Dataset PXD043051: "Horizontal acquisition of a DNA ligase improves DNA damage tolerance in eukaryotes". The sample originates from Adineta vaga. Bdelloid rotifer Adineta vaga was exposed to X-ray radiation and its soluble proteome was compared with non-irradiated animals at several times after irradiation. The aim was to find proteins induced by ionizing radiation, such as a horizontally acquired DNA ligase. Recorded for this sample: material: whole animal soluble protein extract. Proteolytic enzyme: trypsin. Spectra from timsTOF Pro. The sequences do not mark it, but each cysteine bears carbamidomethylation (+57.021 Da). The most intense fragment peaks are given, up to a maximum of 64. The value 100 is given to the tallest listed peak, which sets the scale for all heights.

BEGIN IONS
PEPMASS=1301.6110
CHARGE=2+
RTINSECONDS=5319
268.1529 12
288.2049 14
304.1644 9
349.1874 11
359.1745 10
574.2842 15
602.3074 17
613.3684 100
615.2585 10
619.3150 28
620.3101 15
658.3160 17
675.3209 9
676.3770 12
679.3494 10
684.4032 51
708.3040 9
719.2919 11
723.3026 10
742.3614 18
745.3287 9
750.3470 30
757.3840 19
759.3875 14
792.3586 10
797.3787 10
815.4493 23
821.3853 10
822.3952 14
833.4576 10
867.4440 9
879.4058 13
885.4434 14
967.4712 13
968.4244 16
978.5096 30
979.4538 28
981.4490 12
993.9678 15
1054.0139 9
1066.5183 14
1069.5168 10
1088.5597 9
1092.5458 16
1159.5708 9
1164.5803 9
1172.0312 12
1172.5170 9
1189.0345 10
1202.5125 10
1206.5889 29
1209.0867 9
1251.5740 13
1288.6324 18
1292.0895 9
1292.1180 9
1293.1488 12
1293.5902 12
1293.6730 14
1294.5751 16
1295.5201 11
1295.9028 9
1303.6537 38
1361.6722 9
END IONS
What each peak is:
- y_2, 288.2049
- int. GVMA, 359.1745
- y_5, 613.3684
- b_6, 619.3150
- y_6, 684.4032
- b_7, 750.3470
- y_7, 815.4493
- b_8, 821.3853
- y_8, 978.5096
- b_10, 979.4538
- b_11, 1092.5458
- y_10, 1206.5889
Sequence: FLSDGVMAGTLCGSPMYMAPEVIR
Confidence: 90%
PTMs: only the fixed ones
Calculated monoisotopic mass: 2601.2100 Da
Explained intensity: 37%
Bonds covered: 11 of 23
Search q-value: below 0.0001
Measured neutral mass: 2601.207 Da
Residues whose order the peaks leave open: F1-V6, G9-T10, C12-S14, P15-M16, P20-V22, I23-R24
Probably co-isolated: IGNTGSQVGAANFAFVVCQSIEMAK, charge 2, m/z 1300.13; its peaks: b_7 658.3160, b_8 757.3840, b_10 885.4434, y_10 1164.5803, b_14 1288.6324